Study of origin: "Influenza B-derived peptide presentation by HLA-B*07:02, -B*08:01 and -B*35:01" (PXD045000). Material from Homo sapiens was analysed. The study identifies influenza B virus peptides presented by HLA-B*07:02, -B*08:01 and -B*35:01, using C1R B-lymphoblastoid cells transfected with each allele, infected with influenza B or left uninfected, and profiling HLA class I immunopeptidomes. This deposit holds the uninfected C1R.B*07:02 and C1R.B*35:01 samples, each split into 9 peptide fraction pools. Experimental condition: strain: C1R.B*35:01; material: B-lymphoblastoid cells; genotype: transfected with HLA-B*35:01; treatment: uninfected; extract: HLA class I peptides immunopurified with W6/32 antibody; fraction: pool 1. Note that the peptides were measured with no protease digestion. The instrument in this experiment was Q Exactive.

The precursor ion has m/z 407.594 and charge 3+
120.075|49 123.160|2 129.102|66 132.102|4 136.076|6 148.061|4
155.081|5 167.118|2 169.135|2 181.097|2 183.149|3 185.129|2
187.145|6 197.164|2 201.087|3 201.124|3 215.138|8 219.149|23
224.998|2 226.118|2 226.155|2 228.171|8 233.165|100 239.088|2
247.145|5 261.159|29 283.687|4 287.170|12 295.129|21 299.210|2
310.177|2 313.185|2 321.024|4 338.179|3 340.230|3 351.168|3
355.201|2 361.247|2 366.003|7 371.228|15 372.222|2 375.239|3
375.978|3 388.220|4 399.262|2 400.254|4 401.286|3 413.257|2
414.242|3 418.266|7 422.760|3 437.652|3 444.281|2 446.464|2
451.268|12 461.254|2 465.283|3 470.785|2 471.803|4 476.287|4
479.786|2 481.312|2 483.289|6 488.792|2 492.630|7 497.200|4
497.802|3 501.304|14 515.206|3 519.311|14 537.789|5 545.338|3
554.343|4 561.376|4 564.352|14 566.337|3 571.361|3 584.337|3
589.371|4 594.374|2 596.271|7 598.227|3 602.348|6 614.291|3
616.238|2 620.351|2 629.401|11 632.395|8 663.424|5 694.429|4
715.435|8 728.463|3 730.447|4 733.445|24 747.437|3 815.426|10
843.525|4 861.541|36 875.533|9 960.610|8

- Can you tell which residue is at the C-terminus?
  L/I, that is, leucine or isoleucine.

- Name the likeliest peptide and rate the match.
  IFVKTLTGKTI [0.99]

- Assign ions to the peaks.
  [(233.17, "a2"), (861.54, "y8"), (261.16, "b2"), (733.45, "y7"), (501.30, "y5-H2O"), (519.31, "y5"), (287.17, "int. TGK"), (960.61, "y9"), (632.40, "y6"), (715.44, "y7-H2O"), (215.14, "y2-H2O"), (418.27, "y4"), (400.25, "y4-H2O"), (843.53, "y8-H2O"), (554.34, "y10 2+"), (132.10, "y1"), (388.22, "int. TGKT"), (589.37, "b5"), (476.29, "int. FVKT"), (471.80, "y9-H2O 2+"), (561.38, "a5"), (545.34, "b10 2+"), (571.36, "b5-H2O"), (422.76, "y8-NH3 2+"), (375.24, "int. FVK"), (201.12, "y4-NH3 2+"), (444.28, "int. KTLT"), (361.25, "y3")]